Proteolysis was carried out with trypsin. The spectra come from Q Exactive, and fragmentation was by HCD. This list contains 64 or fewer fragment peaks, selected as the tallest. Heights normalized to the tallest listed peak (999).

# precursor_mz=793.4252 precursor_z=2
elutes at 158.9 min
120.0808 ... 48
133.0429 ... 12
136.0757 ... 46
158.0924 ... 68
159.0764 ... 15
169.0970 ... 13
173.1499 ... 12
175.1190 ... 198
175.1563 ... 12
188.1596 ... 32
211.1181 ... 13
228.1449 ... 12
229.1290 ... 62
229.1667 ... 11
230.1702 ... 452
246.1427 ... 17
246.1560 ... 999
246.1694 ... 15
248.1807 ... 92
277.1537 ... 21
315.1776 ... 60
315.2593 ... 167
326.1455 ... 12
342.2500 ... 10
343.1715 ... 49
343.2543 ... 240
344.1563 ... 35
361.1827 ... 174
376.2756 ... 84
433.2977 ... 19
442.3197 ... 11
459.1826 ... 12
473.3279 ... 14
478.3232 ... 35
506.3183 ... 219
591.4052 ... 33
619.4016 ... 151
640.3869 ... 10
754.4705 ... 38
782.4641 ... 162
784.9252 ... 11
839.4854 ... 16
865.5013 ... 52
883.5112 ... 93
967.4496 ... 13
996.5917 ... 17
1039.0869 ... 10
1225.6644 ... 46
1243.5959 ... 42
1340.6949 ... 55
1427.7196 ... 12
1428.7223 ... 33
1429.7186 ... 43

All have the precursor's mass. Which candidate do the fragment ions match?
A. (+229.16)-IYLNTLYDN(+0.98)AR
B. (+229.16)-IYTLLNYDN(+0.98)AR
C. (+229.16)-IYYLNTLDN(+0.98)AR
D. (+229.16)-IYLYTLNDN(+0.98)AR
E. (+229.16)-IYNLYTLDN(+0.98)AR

D. Tally of matched b and y ions: 10 for A, 8 for B, 9 for C, 13 for D and 8 for E.

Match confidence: very high
Assigned peaks:
- imm. Y, 136.0757
- y1-NH3, 158.0924
- y1, 175.1190
- y2-H2O, 228.1449
- y2-NH3, 229.1290
- tag ion, 230.1702
- y2, 246.1560
- int(YL), 277.1537
- a1, 315.2593
- y3-H2O, 343.1715
- b1, 343.2543
- y3-NH3, 344.1563
- y3, 361.1827
- y4-NH3, 459.1826
- a2, 478.3232
- b2, 506.3183
- a3, 591.4052
- b3, 619.4016
- a4, 754.4705
- b4, 782.4641
- b5-H2O, 865.5013
- b5, 883.5112
- y8, 967.4496
- b6, 996.5917
- b8, 1225.6644
- y10, 1243.5959
- b9, 1340.6949